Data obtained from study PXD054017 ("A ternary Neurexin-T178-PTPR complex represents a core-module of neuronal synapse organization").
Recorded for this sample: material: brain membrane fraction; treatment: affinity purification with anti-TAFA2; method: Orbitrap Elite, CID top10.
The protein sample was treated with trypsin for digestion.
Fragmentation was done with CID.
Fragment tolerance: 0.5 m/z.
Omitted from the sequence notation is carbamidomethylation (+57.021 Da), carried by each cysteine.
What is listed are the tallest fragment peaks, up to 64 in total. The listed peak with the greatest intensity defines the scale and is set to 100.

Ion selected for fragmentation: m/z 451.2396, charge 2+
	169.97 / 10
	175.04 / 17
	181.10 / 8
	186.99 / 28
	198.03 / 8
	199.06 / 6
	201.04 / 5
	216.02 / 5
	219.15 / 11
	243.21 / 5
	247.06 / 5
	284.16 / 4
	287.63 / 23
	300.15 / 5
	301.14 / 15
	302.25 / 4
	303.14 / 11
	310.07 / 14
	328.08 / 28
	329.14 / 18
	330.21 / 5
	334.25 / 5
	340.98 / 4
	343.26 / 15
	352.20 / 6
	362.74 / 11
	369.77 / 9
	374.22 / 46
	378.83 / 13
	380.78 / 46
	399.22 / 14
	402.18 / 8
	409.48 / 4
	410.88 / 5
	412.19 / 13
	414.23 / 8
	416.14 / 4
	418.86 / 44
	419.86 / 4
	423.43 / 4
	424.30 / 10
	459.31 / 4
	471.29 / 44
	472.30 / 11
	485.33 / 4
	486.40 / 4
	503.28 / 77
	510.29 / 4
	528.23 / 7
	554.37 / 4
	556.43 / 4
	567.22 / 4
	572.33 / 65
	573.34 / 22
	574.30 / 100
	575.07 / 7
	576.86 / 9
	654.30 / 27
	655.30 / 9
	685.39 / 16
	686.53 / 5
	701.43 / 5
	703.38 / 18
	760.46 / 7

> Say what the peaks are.
y1 +R (175.04), y2 +K (303.14), y3 +A (374.22), y4 +E (503.28), y5 +A (574.30), y5^2 (287.63), y6 +E (703.38), y6^2 (352.20), y7 +G (760.46), y7^2 (380.78), b2 +[+27.9949]-IG (199.06), b3 +E (328.08), b4 +A (399.22), b5 +E (528.23), y4-H2O (485.33), b2-H2O (181.10), b3-H2O (310.07), a3 (300.15)

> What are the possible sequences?
[+27.9949]-IGEAEAKR
Posterior probability: 0.90
Competing matches: none